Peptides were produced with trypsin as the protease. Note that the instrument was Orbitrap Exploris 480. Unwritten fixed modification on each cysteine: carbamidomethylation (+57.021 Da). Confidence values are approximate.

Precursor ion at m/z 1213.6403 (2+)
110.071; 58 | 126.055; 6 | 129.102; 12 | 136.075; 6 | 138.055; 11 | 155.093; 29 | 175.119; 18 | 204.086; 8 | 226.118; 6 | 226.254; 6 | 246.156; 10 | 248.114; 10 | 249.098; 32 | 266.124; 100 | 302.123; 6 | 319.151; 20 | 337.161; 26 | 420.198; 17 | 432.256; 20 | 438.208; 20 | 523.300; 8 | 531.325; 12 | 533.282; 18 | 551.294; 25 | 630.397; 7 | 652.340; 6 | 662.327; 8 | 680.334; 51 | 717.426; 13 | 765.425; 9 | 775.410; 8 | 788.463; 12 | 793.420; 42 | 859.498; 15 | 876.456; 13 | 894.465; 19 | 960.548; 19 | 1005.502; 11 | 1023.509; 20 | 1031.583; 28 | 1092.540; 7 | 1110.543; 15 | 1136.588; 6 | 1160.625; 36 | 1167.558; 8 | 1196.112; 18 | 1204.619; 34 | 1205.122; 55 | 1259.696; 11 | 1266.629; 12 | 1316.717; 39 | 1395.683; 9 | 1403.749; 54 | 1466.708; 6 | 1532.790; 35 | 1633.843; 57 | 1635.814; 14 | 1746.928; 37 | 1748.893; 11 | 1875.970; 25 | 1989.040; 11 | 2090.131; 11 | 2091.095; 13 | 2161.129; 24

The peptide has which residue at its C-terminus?
R, arginine.

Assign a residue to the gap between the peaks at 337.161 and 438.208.
Peak-to-peak difference 101.047; matches threonine (T), residue mass 101.048.

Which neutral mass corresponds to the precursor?
2425.266 Da, i.e. (m/z − 1.00728) × 2.

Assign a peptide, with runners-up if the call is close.
HQATLELTESGVEATAASVVSVAR (fairly confident, 90%)

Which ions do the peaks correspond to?
266.124	b2
110.071	H immonium
1633.843	y17
1205.122	precursor-NH3++
1403.749	y15
680.334	b6
793.420	b7
1316.717	y14
1746.928	y18
1160.625	y12
1532.790	y16
1204.619	precursor-H2O++
249.098	b2-NH3
1031.583	y11
337.161	b3
551.294	b5
1875.970	y19
2161.129	y22
1023.509	b9
432.256	y4
438.208	b4
319.151	b3-H2O
960.548	y10
894.465	b8
175.119	y1
533.282	b5-H2O
420.198	b4-H2O
859.498	y9
1110.543	b10
717.426	y7
876.456	b8-H2O
531.325	y5
1266.629	b12
788.463	y8
1005.502	b9-H2O
1259.696	y13
1989.040	y20
246.156	y2
248.114	b2-H2O
765.425	a7
1395.683	b13
662.327	b6-H2O
1167.558	b11
775.410	b7-H2O
523.300	a5
1092.540	b10-H2O
630.397	y6
1136.588	y23-NH3++
652.340	a6
1466.708	b14

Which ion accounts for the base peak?
The peak at m/z 266.124 is assigned to b2, which represents the first 2 residues (HQ), charge 1+.

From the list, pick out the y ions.
y1, y2, y4, y5, y6, y7, y8, y9, y10, y11, y12, y13, y14, y15, y16, y17, y18, y19, y20 and y22.